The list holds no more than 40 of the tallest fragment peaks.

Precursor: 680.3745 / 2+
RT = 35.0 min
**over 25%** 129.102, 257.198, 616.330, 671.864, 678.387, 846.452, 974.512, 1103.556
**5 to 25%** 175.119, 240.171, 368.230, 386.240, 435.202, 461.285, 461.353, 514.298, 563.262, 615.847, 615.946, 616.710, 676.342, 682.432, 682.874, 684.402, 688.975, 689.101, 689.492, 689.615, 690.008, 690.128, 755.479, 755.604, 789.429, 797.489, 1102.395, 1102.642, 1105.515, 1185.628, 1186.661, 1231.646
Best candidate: KKEQGILQMER - very strong
Modified residues: none | Monoisotopic mass: 1358.7340 Da | Matched intensity: 66% | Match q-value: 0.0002 | From protein: Pre-mRNA-splicing factor ATP-dependent RNA helicase-like protein cdc28 (cdc28, Q10752) | Protein positions: 82-92 | Neutral mass: 1358.734 Da
Assignments: 175.119 [y1], 240.171 [b2-NH3], 257.198 [b2], 368.230 [b3-H2O], 386.240 [b3], 435.202 [y3], 514.298 [b4], 563.262 [y4], 616.330 [y10 2+], 671.864 [precursor-NH3 2+], 676.342 [y5], 684.402 [b6], 789.429 [y6], 797.489 [b7], 846.452 [y7], 974.512 [y8], 1103.556 [y9], 1185.628 [b10], 1231.646 [y10]

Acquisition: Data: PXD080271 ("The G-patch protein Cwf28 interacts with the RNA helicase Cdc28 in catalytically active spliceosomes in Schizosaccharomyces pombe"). Source species: Schizosaccharomyces pombe. Sample details: strain: h- cwf28-TAP::KanMX4; genotype: Cwf28 C-terminally TAP-tagged; material: tandem affinity purification eluate from cells; treatment: bait: Cwf28-TAP; medium: YE + 5S, 32 °C; extract: tandem affinity purification, tryptic digest. Enzyme: trypsin. Acquired on LTQ Orbitrap Elite with HCD.